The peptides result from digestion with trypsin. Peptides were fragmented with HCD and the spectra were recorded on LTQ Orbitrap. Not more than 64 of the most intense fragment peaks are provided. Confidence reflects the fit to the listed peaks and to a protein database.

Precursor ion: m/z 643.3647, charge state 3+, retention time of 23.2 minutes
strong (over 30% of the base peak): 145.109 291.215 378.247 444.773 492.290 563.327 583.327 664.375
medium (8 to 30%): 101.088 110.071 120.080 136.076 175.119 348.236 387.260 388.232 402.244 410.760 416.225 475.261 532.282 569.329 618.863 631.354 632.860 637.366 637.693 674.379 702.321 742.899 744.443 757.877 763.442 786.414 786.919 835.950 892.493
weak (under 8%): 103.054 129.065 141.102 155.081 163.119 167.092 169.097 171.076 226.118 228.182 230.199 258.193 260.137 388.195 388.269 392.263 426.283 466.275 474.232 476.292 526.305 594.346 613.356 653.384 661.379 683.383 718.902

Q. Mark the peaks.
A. 444.773 b6 2+, 664.375 y5, 583.327 b8 2+, 291.215 y1, 492.290 y3, 378.247 y2, 145.109 whole tag, 563.327 y4, 637.693 precursor-NH3 3+, 632.860 b9 2+, 388.232 int(K(+144.10)D), 835.950 y13 2+, 674.379 b10-H2O 2+, 763.442 y6, 532.282 int(SGK(+144.10)D), 136.076 imm Y, 786.919 y12 2+ M+1, 637.366 precursor-H2O 3+, 786.414 y12 2+, 475.261 y3-NH3, 742.899 y11 2+, 387.260 b5 2+, 258.193 b1, 526.305 b7 2+, 426.283 b3-H2O, 683.383 b10 2+, 230.199 a1, 718.902 b11 2+

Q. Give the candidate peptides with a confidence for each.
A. (+144.10)-IVSGK(+144.10)DYNVTANSK(+144.10) (0.99)

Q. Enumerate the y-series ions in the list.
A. y1, y2, y3, y4, y5, y6, y11, y12 and y13.

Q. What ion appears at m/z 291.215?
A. m/z 291.215 is y1: the last residue (K), charge 1+.

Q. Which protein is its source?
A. L-lactate dehydrogenase A chain (LDHA, P00338), residues 77 to 90.

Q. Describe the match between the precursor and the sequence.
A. The theoretical m/z is 643.3653, which gives an error of -0.9 ppm.